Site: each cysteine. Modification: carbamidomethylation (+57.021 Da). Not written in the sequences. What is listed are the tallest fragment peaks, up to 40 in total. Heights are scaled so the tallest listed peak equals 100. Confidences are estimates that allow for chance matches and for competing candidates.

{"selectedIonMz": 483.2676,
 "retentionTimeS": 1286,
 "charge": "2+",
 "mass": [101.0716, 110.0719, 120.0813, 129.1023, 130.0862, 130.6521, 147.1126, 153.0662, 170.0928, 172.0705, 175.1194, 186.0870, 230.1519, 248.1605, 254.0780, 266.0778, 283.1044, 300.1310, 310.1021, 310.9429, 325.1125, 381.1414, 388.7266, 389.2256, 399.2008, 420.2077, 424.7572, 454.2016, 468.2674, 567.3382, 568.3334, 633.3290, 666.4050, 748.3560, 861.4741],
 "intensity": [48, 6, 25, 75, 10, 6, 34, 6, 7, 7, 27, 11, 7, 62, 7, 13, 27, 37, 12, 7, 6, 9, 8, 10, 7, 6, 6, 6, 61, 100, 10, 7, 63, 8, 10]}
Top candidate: NGQVVGHVR [99%]
PTMs: none | Formula: C40H68N16O12 | Monoisotopic mass: 964.5203 Da | Precursor error: +0.4 ppm | Protein match: Sarcosine dehydrogenase, mitochondrial (SARDH, Q9UL12) | Measured neutral mass: 964.521 Da | Order not shown by the fragments: N1-G2, G6-V8
Fragment annotation: 101.0716 [immonium Q] | 110.0719 [immonium H] | 172.0705 [b2] | 175.1194 [y1] | 186.0870 [int GQ] | 283.1044 [b3-NH3] | 300.1310 [b3] | 389.2256 [y7-NH3++] | 399.2008 [b4] | 468.2674 [y4] | 567.3382 [y5] | 666.4050 [y6]

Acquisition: Organism: Homo sapiens. Recorded for this sample: run type: fraction series; material: kidney cortex biopsy, pooled; fraction: gel slice 07. Cleavage enzyme: trypsin. Instrument = Q Exactive HF.